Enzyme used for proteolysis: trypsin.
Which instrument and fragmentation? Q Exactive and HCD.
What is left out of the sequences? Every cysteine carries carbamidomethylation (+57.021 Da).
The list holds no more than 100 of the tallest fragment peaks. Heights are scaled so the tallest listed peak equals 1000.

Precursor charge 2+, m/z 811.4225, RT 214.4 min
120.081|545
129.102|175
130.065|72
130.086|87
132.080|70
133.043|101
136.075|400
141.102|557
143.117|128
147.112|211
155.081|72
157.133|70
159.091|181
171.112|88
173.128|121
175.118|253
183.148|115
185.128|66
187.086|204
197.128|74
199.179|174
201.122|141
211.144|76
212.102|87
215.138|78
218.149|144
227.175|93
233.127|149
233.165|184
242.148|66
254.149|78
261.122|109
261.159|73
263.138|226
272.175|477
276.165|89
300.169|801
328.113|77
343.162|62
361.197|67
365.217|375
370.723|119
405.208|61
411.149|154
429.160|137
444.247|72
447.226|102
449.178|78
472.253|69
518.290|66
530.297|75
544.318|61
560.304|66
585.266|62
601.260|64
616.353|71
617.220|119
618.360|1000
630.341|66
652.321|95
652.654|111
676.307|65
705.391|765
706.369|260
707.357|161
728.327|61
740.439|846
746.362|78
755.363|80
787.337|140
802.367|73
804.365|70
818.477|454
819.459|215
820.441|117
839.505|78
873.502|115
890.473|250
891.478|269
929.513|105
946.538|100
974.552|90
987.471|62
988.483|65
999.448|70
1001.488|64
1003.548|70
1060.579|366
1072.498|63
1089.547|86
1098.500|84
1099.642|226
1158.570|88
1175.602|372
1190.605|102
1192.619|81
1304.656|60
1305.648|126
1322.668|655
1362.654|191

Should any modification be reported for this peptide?
Nope.

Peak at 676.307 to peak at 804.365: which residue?
Peak-to-peak difference 128.058; matches glutamine (Q), residue mass 128.059.

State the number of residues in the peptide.
Number of residues: 14.

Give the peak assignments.
147.112,y1 +K
218.149,y2 +A
365.217,y3 +F
618.360,y6 +PGV
705.391,y7 +S
818.477,y8 +L
946.538,y9 +Q
1060.579,y10 +N
1175.602,y11 +D
1322.668,y12 +F
300.169,b2 +LW
676.307,b5 +FDN
804.365,b6 +Q
129.102,y1-18
130.086,y1-17
201.122,y2-17
929.513,y9-17
1304.656,y12-18
1305.648,y12-17
746.362,y13-17^2
787.337,b6-17
272.175,a2
155.081,PG internal
242.148,QL internal
254.149,PGV internal
449.178,WFD internal
472.253,PGVFA internal
120.081,F immonium
159.091,W immonium

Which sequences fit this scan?
LWFDNQLSPGVFAK (prob. 99%)